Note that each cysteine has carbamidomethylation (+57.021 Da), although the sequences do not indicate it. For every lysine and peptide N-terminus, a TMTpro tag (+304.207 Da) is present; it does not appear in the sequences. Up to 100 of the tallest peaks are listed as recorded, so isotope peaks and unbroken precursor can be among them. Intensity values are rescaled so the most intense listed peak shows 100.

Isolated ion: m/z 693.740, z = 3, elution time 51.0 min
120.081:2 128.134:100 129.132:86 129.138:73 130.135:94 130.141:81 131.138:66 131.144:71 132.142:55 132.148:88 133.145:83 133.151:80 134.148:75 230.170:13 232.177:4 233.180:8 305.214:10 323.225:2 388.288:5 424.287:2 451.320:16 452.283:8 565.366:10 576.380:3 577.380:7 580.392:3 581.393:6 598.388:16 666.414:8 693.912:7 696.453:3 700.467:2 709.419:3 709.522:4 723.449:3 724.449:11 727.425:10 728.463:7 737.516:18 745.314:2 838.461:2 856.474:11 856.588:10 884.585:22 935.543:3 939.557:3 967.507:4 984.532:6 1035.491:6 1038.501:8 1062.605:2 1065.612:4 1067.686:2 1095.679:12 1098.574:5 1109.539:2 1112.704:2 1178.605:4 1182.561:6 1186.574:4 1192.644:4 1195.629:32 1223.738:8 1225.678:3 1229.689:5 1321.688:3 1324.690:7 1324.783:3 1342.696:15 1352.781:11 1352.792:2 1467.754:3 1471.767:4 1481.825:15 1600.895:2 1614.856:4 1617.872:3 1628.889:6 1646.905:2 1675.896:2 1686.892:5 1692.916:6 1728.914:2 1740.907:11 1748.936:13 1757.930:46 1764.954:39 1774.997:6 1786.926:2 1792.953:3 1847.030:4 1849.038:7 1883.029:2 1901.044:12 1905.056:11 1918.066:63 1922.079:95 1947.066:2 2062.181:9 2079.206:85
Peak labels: 451.320 (y1); 598.388 (y2); 727.425 (y3); 856.474 (y4); 984.532 (y5); 1098.574 (y6); 1195.629 (y7); 1342.696 (y8); 737.516 (b1); 884.585 (b2); 1095.679 (b4); 1223.738 (b5); 1352.781 (b6); 1481.825 (b7); 1628.889 (b8); 709.419 (y3-H2O); 838.461 (y4-H2O); 967.507 (y5-NH3); 1178.605 (y7-NH3); 1324.690 (y8-H2O); 709.522 (a1); 856.588 (a2); 1067.686 (a4); 1324.783 (a6); 1600.895 (a8); 2079.206 (parent); 745.314 (int(PNQEEF)); 120.081 (imm(F)); 305.214 (intact tag); 128.134 (tag reporter); 129.132 (tag reporter); 129.138 (tag reporter); 130.135 (tag reporter); 130.141 (tag reporter); 131.138 (tag reporter); 131.144 (tag reporter); 132.142 (tag reporter); 132.148 (tag reporter); 133.145 (tag reporter); 133.151 (tag reporter); 134.148 (tag reporter)
Likeliest peptide: KFPNQEEFK
Estimated confidence: 0.99
PTMs: only the fixed ones; Calculated monoisotopic mass: 2078.1982 Da; Explained intensity: 71%; Bonds covered: 8 of 8; Protein match: 2-methoxy-6-polyprenyl-1,4-benzoquinol methylase, mitochondrial (Coq5, Q4G064); Protein positions: 290-298; Species: Rattus norvegicus; Measured neutral mass: 2078.198 Da; Order not fixed by the main ion series: none

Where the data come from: Taxonomy: Rattus norvegicus. Experimental condition: material: hippocampus; time: aged (70 weeks old at start); tmt mix: ethanol gavage and water gavage rats; fraction: 10. Protease for the digest: trypsin. Run on Q Exactive HF.